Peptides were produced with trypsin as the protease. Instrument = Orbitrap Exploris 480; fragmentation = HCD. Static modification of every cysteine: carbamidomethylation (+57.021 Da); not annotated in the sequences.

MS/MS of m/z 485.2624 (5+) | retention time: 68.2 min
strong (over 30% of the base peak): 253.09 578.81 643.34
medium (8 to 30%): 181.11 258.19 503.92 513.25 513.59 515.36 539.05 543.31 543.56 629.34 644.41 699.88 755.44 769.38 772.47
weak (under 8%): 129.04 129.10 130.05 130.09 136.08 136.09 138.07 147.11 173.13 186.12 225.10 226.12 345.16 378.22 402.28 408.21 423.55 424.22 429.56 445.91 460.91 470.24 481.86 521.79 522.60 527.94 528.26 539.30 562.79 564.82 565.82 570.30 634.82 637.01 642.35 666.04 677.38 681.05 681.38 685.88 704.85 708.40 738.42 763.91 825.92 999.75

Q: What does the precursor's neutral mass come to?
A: Computed: 2421.276 Da. Method: (m/z − 1.00728) × 5.

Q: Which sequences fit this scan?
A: HDPRLLERYNNEIQELRVK (prob. 0.99)

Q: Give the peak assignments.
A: 129.10 y1-18; 130.09 y1-17; 136.08 imm. Y; 147.11 y1; 225.10 a2; 253.09 b2; 258.19 y4^2; 378.22 y6-17^2; 402.28 y3; 470.24 b11^3; 481.86 precursor-17^5; 513.25 b12^3; 513.59 b12^3+i; 515.36 y4; 564.82 y9^2; 644.41 y5; 704.85 b11^2; 755.44 y6-17; 769.38 b12^2; 772.47 y6; 825.92 b13^2

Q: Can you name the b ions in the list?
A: b2, b11, b12 and b13.

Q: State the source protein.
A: Uncharacterized protein LOC113503217 isoform X2 (LOC113503217, A0A7E5WJN7), residues 603 to 621.

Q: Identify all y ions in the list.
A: y1, y3, y4, y5, y6 and y9.

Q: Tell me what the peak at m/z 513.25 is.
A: m/z 513.25 is due to b12^3, that is, the first 12 residues (HDPRLLERYNNE), charge 3+.